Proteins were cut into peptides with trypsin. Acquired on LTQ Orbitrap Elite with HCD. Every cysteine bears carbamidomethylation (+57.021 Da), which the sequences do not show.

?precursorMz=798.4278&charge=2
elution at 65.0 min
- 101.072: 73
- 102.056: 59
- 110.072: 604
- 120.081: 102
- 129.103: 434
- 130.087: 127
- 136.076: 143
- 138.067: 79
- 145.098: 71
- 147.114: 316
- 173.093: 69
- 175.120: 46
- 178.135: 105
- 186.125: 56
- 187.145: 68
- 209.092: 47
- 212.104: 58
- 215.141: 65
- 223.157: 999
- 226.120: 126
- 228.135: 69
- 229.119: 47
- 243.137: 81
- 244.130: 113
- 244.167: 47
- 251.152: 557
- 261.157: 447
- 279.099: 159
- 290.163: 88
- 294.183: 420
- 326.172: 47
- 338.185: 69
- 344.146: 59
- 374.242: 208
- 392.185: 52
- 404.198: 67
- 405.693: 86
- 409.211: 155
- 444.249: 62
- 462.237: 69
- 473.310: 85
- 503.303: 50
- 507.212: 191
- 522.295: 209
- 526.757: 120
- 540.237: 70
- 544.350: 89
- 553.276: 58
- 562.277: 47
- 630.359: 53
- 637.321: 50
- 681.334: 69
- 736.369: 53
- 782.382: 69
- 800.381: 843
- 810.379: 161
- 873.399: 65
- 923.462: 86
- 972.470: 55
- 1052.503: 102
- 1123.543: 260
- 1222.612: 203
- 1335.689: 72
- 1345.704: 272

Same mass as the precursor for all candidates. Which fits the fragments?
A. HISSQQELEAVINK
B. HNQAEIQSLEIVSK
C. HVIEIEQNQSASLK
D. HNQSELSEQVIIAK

A. Looking at matched b and y ions, we get 21 for A, 1 for B, 1 for C and 1 for D.

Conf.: high, 99%
Peak identities:
  147.114 y1
  261.157 y2
  374.242 y3
  473.310 y4
  544.350 y5
  522.295 y9++
  1345.704 y12
  251.152 b2
  338.185 b3
  553.276 b5
  681.334 b6
  810.379 b7
  405.693 b7++
  923.462 b8
  462.237 b8++
  1052.503 b9
  526.757 b9++
  1123.543 b10
  562.277 b10++
  1222.612 b11
  1335.689 b12
  129.103 y1-H2O
  130.087 y1-NH3
  244.130 y2-NH3
  223.157 a2
  782.382 a7
  215.141 int(EL-CO)
  228.135 int(IN)
  243.137 int(EL)
  101.072 immonium Q
  102.056 immonium E
  110.072 immonium H